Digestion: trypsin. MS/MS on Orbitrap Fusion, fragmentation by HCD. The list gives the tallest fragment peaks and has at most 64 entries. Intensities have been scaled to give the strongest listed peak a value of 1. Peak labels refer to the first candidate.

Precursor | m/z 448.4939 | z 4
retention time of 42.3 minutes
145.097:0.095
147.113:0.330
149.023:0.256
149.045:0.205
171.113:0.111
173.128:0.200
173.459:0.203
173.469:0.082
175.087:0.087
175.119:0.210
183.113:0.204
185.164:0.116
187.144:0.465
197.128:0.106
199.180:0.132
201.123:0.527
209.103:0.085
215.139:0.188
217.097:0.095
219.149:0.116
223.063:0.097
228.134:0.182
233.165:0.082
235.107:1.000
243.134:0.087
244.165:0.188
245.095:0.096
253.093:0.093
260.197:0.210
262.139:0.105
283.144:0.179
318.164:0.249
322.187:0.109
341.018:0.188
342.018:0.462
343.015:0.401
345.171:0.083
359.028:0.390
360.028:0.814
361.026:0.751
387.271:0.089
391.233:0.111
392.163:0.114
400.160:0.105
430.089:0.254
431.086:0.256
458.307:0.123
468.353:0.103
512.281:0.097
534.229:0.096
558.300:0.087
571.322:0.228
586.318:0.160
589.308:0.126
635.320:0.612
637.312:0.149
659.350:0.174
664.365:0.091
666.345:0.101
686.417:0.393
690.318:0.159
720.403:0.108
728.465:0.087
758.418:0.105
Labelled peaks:
y1: 147.113
y2: 260.197
y4: 512.281
y5: 659.350
y6: 758.418
y11^2: 571.322
b2: 228.134
b5-NH3: 534.229
b7-NH3: 690.318
b7-H2O^2: 345.171
b12-NH3^2: 558.300
Best candidate: QVAHDVGVGAVVFHDLK
Confidence: probable
Modified residues: none | Error: -0.6 ppm | Cleavages seen: 7 of 16 | Order not shown by the fragments: Q1-V2, A3-V6, G7-V11, H14-D15